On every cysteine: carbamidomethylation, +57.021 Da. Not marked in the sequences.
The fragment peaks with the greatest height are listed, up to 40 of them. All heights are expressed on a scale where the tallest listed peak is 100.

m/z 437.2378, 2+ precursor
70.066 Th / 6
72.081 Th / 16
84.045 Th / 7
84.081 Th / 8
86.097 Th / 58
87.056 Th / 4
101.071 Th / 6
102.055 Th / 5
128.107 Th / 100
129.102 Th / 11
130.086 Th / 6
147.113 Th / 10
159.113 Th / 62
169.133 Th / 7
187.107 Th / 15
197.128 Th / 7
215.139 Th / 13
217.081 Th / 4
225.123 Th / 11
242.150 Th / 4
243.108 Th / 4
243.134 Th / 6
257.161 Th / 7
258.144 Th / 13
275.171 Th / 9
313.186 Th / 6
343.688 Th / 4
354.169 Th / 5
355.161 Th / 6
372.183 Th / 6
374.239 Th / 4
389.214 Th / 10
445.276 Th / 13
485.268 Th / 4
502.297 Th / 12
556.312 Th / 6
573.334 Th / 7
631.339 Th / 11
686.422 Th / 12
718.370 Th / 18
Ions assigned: 147.113 y1 +K, 275.171 y2 +Q, 389.214 y3 +N, 502.297 y4 +L, 631.339 y5 +E, 718.370 y6 +S, 243.134 b2 +[+42.0106]-LS, 129.102 y1-H2O, 130.086 y1-NH3, 257.161 y2-H2O, 258.144 y2-NH3, 225.123 b2-H2O, 354.169 b3-H2O, 128.107 a1, 215.139 a2, 217.081 int. SE, 243.108 int. NQ, 84.045 immonium E-H2O, 84.081 immonium K-NH3, 86.097 immonium L/I, 87.056 immonium N, 101.071 immonium Q, 102.055 immonium E
Possible sequences:
#1 [+42.0106]-LSELNQK	0.85
Modifications: acetylation on the N-terminus
Calculated monoisotopic mass: 872.4603 Da
Mass error: +0.8 ppm
Bond coverage: 6 of 6
Protein: Spectrin alpha chain, non-erythrocytic 1 (Sptan1, P16546)
Residues: 865-871
Protein's organism: Mus musculus
Order not shown by the fragments: none

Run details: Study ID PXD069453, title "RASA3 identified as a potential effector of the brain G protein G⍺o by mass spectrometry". In terms of species, the sample is from Mus musculus. The sample: material: whole brain lysate immunoprecipitate; treatment: anti-Gαo IP, GDP; dose: 100 µM nucleotide; extract: gel plug in-gel tryptic digest. Proteolysis: trypsin. Precursors were fragmented using HCD; instrument: Q Exactive Plus.